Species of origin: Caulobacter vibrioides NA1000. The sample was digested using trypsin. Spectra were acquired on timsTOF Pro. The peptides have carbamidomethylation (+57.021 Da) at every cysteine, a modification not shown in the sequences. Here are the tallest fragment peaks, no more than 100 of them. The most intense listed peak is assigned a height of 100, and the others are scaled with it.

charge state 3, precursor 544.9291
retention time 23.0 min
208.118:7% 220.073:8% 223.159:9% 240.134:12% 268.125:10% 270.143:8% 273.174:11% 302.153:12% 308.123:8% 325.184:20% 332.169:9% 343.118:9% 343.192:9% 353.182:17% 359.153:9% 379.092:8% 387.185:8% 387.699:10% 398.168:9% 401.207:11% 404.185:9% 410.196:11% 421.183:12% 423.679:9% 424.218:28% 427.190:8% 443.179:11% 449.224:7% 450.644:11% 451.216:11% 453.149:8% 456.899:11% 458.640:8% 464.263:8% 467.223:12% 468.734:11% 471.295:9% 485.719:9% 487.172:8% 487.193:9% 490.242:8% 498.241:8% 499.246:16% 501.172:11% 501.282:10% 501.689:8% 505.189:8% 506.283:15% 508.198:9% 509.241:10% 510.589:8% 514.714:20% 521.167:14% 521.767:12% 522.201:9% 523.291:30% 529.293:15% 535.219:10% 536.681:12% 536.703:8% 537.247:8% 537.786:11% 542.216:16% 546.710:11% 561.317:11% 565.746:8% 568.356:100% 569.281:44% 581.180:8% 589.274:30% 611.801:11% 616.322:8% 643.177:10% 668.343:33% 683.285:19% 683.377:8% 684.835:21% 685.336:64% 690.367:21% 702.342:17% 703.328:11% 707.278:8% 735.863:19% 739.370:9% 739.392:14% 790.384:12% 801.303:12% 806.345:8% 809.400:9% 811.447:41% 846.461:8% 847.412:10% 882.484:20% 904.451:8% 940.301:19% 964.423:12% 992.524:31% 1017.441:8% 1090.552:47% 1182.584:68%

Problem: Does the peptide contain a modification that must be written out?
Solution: None to report.

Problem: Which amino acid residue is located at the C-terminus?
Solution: R (arginine).

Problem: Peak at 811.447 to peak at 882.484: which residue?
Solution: The interval measures 71.037 and matches alanine (A), residue mass 71.037.

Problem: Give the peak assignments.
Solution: y4 at 471.295 | y5 +P at 568.356 | y6 +D at 683.377 | y7 +Q at 811.447 | y8 +A at 882.484 | y11 +GDQ at 1182.584 | y12 2+ +W at 684.835 | y9-H2O at 992.524

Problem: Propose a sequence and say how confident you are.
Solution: YTWGDQAQDPAKPR (very strong)

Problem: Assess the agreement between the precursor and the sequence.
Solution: The calculated value is m/z 544.9303, and the resulting error is -2.3 ppm.